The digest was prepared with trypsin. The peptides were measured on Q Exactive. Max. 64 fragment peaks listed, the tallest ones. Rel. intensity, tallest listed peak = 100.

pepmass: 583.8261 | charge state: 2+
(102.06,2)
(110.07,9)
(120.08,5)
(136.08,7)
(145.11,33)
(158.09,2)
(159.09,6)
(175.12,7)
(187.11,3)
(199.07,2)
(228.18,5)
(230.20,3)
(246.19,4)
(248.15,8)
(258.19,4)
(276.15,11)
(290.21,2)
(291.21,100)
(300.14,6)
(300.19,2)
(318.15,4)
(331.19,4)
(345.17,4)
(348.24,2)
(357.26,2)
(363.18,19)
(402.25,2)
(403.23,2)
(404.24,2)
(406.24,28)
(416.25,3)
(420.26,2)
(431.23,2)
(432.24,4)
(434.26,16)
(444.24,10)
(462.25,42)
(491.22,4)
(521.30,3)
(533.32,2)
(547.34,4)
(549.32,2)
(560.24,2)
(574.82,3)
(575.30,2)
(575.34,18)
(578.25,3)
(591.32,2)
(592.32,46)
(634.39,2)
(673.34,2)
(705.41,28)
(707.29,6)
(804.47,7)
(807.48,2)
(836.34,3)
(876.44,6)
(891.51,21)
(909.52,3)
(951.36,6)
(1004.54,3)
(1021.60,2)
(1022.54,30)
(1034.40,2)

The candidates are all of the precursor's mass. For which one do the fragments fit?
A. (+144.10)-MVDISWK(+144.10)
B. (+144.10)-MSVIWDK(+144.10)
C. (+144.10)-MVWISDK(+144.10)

(+144.10)-MSVIWDK(+144.10), labeled B. Series b and y, matched ions: 4 for A, 11 for B and 5 for C.

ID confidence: 0.99
Fragment ions:
145.11 → intact tag
159.09 → immonium W
187.11 → internal SV
248.15 → a1
276.15 → b1
291.21 → y1
300.19 → internal SVI
345.17 → b2-H2O
363.18 → b2
406.24 → y2
434.26 → a3
444.24 → b3-H2O
462.25 → b3
547.34 → a4
574.82 → parent-H2O++
575.30 → y3-NH3
575.34 → b4
592.32 → y3
705.41 → y4
804.47 → y5
876.44 → b6
891.51 → y6